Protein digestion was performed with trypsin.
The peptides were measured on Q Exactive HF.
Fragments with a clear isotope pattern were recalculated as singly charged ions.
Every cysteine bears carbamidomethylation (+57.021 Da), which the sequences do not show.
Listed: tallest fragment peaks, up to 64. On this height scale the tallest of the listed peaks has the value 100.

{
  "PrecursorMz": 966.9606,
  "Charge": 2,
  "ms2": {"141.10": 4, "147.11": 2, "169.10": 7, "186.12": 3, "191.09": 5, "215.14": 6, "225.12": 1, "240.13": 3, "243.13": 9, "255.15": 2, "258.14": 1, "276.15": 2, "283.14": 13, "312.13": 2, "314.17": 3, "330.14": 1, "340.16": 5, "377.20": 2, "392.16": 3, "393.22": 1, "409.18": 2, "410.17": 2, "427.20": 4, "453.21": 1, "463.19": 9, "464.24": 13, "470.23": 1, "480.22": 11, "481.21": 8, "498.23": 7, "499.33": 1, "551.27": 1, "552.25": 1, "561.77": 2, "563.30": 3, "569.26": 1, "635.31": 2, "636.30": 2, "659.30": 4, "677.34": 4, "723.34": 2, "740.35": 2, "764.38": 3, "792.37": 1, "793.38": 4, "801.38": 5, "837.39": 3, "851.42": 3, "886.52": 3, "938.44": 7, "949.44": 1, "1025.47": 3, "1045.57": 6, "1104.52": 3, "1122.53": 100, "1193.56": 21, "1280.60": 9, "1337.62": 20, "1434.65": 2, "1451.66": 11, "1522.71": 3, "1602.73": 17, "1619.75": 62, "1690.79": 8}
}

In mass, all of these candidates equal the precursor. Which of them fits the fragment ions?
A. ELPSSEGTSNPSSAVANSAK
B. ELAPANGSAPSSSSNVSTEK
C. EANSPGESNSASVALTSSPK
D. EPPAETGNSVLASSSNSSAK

B, which is ELAPANGSAPSSSSNVSTEK.

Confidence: 0.99
Fragment annotation:
141.10 internal AP-CO
147.11 y1
169.10 internal AP
215.14 a2
225.12 b2-H2O
240.13 internal APA
243.13 b2
258.14 y2-H2O
276.15 y2
283.14 internal PAN
314.17 b3
330.14 internal ANGS
340.16 internal PANG
377.20 y3
393.22 b4-H2O
427.20 internal PANGS
464.24 y4
498.23 internal PANGSA
561.77 y11 2+
563.30 y5
635.31 b7-H2O
636.30 b7-NH3
677.34 y6
723.34 b8-NH3
740.35 b8
764.38 y7
793.38 b9-H2O
801.38 y17-H2O 2+
837.39 y18-NH3 2+
851.42 y8
938.44 y9
1025.47 y10
1104.52 y11-H2O
1122.53 y11
1193.56 y12
1280.60 y13
1337.62 y14
1434.65 y15-NH3
1451.66 y15
1522.71 y16
1602.73 y17-NH3
1619.75 y17
1690.79 y18